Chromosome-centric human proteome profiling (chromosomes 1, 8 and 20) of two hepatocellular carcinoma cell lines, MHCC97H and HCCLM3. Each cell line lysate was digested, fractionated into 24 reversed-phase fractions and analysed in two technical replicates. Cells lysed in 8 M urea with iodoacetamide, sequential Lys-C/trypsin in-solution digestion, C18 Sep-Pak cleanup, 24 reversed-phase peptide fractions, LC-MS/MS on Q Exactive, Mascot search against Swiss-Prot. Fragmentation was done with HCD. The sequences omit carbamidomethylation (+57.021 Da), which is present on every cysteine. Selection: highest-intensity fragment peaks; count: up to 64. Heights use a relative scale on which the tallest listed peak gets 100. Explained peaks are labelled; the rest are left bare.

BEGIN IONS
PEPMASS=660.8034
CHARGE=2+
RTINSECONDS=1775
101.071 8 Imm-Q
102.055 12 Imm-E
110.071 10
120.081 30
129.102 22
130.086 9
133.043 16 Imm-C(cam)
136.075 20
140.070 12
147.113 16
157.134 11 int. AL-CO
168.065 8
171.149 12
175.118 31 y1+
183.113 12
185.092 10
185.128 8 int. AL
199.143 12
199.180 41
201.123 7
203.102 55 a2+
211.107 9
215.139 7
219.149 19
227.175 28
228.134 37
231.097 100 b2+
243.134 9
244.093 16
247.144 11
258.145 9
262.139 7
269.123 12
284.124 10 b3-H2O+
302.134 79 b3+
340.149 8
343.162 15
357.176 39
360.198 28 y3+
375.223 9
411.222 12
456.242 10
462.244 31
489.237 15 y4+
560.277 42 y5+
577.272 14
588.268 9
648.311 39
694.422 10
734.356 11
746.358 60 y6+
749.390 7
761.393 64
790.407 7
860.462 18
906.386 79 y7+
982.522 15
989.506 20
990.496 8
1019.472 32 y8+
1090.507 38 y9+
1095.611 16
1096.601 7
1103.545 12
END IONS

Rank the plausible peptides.
TEALCWAEGQR
Estimated confidence: 99%

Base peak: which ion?
At m/z 231.097 the ion is b2+, which denotes the first 2 residues (TE), charge 1+.